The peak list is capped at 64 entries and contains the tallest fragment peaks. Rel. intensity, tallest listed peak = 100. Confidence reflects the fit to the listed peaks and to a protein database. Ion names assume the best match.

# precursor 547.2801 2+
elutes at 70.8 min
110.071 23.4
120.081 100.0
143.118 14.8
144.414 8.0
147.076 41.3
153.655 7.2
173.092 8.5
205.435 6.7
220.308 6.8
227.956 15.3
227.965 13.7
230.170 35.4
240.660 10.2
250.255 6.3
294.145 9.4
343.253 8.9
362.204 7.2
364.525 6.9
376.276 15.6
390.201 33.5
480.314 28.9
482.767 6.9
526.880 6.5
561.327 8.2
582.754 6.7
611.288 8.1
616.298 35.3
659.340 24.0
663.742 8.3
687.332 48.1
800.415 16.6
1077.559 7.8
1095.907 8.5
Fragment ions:
ion	m/z
y1 +Q	147.076
y2 +F	294.145
b1 +[TMT6plex]-C[Carbamidomethyl]	390.201
b3 +PE	616.298
b4 +A	687.332
b5 +L	800.415
a1	362.204
a4	659.340
F immonium	120.081
whole tag	230.170
Matches:
1) [TMT6plex]-C[Carbamidomethyl]PEALFQ [0.95]
Modifications: a TMT 6/10/11-plex tag on the N-terminus and carbamidomethylation on C1
Chemical formula: C46[13C]4H77N10[15N]O14S
Calculated monoisotopic mass: 1092.5477 Da
Precursor mass error: -1.8 ppm
Explained intensity: 59%
Bonds covered: 5 of 6
Neutral mass: 1092.546 Da

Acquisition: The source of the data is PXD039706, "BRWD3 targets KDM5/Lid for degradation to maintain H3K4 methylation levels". Sample origin: Drosophila melanogaster. Sample conditions: material: embryos; time: 18-24 h after egg laying; extract: anti-HA immunoprecipitation; mixed conditions: BRWD3-HA IP and Oregon-R control IP, 3 replicates each. The proteins had been digested by trypsin. Acquisition: HCD on Orbitrap Fusion.